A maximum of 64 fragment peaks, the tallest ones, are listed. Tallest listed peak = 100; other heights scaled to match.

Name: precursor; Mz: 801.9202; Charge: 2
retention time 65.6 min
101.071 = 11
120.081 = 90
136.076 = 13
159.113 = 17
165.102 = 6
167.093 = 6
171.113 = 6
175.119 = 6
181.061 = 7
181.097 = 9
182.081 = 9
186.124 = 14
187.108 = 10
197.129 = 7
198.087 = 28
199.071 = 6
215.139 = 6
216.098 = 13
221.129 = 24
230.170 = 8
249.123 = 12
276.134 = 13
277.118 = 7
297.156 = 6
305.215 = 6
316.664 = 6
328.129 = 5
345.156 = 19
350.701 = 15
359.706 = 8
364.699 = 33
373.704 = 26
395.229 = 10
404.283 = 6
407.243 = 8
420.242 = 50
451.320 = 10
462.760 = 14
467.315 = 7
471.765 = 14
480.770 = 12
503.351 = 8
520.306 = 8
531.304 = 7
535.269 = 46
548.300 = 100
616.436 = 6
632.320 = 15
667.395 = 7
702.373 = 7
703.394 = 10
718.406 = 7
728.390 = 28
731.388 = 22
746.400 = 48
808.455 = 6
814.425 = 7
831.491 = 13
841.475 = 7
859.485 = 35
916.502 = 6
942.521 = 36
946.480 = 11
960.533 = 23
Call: [+304.2071]-DQPTLTFQSVY (confidence 0.99)
Chemical formula: C67[13C]7H112N14[15N]2O23; Calculated monoisotopic mass: 1601.8262 Da; Precursor error: -0.2 ppm; Share of listed intensity explained: 59%; From protein: BRISC and BRCA1-A complex member 2 (BABAM2, Q9NXR7); Position in protein: 321-331; Precursor neutral mass: 1601.826 Da; Residues whose order the peaks leave open: P3-T4, F7-V10
Fragment annotation:
101.071 → Imm-Q
120.081 → Imm-F
136.076 → Imm-Y
159.113 → internal-SV-CO
182.081 → y1
187.108 → internal-SV
197.129 → internal-TL-H2O
198.087 → internal-QS-H2O
215.139 → internal-TL
216.098 → internal-QS
221.129 → internal-TF-CO
249.123 → internal-TF
276.134 → internal-FQ
305.215 → whole tag
420.242 → b1
520.306 → a2
548.300 → b2
718.406 → a4
728.390 → b4-H2O
746.400 → b4
831.491 → a5
841.475 → b5-H2O
859.485 → b5
942.521 → b6-H2O
960.533 → b6

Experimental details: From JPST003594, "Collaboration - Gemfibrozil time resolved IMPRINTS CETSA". The sample analysed here came from Homo sapiens. Time-resolved IMPRINTS-CETSA (thermal shift proteomics) study of PC3 prostate cancer cells treated with 1 mM gemfibrozil, to find proteins whose thermal stability changes over time after treatment. DMSO control and four treatment times (30 min, 2 h, 6 h, 12 h) in three biological replicates were TMT16-multiplexed per heating temperature and fractionated before LC-MS. Proteolysis: trypsin. These are HCD spectra acquired on Q Exactive.